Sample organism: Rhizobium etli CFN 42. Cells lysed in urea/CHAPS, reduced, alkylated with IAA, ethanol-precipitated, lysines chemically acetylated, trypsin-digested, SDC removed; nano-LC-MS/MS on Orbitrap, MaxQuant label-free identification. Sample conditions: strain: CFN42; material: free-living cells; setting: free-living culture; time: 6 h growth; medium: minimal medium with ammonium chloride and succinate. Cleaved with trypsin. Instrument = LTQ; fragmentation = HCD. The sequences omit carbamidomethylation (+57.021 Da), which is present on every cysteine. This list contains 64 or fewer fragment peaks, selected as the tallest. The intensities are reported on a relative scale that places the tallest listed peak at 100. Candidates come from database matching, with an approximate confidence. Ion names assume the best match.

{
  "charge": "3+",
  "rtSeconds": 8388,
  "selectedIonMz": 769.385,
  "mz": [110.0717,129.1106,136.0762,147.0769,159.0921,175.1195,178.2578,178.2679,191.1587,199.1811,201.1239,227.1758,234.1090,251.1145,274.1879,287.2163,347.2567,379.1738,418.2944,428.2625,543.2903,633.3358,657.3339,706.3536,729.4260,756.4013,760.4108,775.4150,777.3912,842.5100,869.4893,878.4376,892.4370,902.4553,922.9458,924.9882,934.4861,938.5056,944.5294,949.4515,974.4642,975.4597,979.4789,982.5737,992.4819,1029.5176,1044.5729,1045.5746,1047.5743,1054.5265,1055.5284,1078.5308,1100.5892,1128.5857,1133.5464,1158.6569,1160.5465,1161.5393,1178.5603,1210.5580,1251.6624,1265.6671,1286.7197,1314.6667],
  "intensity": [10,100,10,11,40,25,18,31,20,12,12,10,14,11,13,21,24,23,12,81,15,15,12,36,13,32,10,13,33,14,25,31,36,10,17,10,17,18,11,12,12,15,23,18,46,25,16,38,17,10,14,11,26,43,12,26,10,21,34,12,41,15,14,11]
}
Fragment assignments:
m/z 175.1195: y1
m/z 428.2625: y4
m/z 543.2903: y5
m/z 706.3536: y6
m/z 777.3912: y7
m/z 878.4376: y8
m/z 992.4819: y9
m/z 1178.5603: y10
m/z 657.3339: b6
m/z 756.4013: b7
m/z 869.4893: b8
m/z 1029.5176: b9
m/z 1128.5857: b10
m/z 1314.6667: b11
m/z 974.4642: y9-H2O
m/z 975.4597: y9-NH3
m/z 1160.5465: y10-H2O
m/z 1161.5393: y10-NH3
m/z 1100.5892: a10
m/z 201.1239: internal-TV
m/z 136.0762: imm Y
m/z 159.0921: imm W
ID: LRDGNTVLCVWNTAYDPVGR, probability 99%
Modified residues: only the fixed ones; Molecular formula: C100H156N30O31S; Calculated mass: 2305.1273 Da; Intensity explained: 43%; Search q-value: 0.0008; Protein's organism: Rhizobium etli; Precursor neutral mass: 2305.133 Da